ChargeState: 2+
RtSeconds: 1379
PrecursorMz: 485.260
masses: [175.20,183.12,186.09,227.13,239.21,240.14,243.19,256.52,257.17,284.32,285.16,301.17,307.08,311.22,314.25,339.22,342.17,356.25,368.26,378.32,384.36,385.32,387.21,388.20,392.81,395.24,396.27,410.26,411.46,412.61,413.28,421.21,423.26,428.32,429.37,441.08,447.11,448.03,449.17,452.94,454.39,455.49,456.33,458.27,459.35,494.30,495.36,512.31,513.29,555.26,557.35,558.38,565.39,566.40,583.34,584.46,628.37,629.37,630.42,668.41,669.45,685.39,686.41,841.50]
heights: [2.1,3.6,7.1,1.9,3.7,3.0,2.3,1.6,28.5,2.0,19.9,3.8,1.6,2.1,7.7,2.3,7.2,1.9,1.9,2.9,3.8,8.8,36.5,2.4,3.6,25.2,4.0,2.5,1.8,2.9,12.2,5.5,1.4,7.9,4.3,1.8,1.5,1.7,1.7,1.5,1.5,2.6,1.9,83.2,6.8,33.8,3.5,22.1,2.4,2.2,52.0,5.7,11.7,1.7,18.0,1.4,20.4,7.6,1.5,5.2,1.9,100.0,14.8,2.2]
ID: GAGVGAVAPDR
Posterior probability: 0.99
Elemental formula: C40H68N14O14 | Bonds covered: 8 of 10 | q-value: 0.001 | Protein: Peptidase, M36 (Fungalysin) family (MXAN_3564, Q1D6G9) | Precursor neutral mass: 968.505 Da | Order taken from the database: G1-A2, P9-D10
Assigned peaks: y1 at 175.20; b3 at 186.09; a4 at 257.17; b4 at 285.16; a5 at 314.25; b5 at 342.17; a6 at 385.32; y3 at 387.21; y3 iso1 at 388.20; y8^2 at 392.81; b6-H2O at 395.24; b6-H2O iso1 at 396.27; b6 at 413.28; y9^2 at 421.21; y4 at 458.27; y4 iso1 at 459.35; b7-H2O at 494.30; b7-H2O iso1 at 495.36; b7 at 512.31; b7 iso1 at 513.29; y5 at 557.35; y5 iso1 at 558.38; b8-H2O at 565.39; b8-H2O iso1 at 566.40; b8 at 583.34; b8 iso1 at 584.46; y6 at 628.37; y6 iso1 at 629.37; y7-NH3 at 668.41; y7-NH3 iso1 at 669.45; y7 at 685.39; y7 iso1 at 686.41; y9 at 841.50

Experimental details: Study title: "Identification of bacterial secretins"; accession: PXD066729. The sample: organism: Myxococcus xanthus; strain: DK1622; material: cell envelope. The digestion used trypsin. Mass spectrometer: LTQ Orbitrap Elite. Fragmentation method: CID. Fragment tolerance: 0.5 m/z.